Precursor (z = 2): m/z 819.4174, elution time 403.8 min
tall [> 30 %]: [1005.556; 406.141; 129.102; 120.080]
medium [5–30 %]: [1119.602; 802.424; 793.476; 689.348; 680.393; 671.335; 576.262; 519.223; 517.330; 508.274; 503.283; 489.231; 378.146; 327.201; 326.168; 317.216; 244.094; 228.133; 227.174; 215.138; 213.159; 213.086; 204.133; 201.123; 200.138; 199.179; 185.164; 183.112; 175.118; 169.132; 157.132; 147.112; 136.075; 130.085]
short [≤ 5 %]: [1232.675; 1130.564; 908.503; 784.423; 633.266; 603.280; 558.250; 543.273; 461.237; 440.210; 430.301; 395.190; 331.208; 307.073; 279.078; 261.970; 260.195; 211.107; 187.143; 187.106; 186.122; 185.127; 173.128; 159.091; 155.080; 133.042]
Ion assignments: 147.112 = y1 +K | 204.133 = y2 +G | 317.216 = y3 +I | 430.301 = y4 +I | 517.330 = y5 +S | 680.393 = y6 +Y | 793.476 = y7 +L | 908.503 = y8 +D | 1005.556 = y9 +P | 503.283 = y9++ | 1119.602 = y10 +N | 1232.675 = y11 +L | 307.073 = b2 +C[Pyro-carbamidomethyl]Y | 406.141 = b3 +V | 519.223 = b4 +L | 633.266 = b5 +N | 129.102 = y1-H2O | 130.085 = y1-NH3 | 186.122 = y2-H2O | 187.106 = y2-NH3 | 279.078 = a2 | 378.146 = a3 | 173.128 = int(SI-CO) | 183.112 = int(SI-H2O) | 185.164 = int(VL-CO) | 199.179 = int(II-CO) | 200.138 = int(LN-CO) | 201.123 = int(SI) | 213.086 = int(PD) | 213.159 = int(VL) | 227.174 = int(II) | 228.133 = int(LN) | 326.168 = int(PDL) | 327.201 = int(VLN) | 440.210 = int(LNPD) | 489.231 = int(PDLY) | 576.262 = int(PDLYS) | 689.348 = int(PDLYSI) | 136.075 = imm(Y)
ID: C[Pyro-carbamidomethyl]YVLNPDLYSIIGK
Conf.: 75%

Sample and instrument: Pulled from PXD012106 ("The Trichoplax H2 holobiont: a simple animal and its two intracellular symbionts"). Sample origin: Trichoplax sp. H2. Recorded for this sample: material: whole animals. Proteolytic enzyme: trypsin. Instrument: Q Exactive (fragmentation by HCD).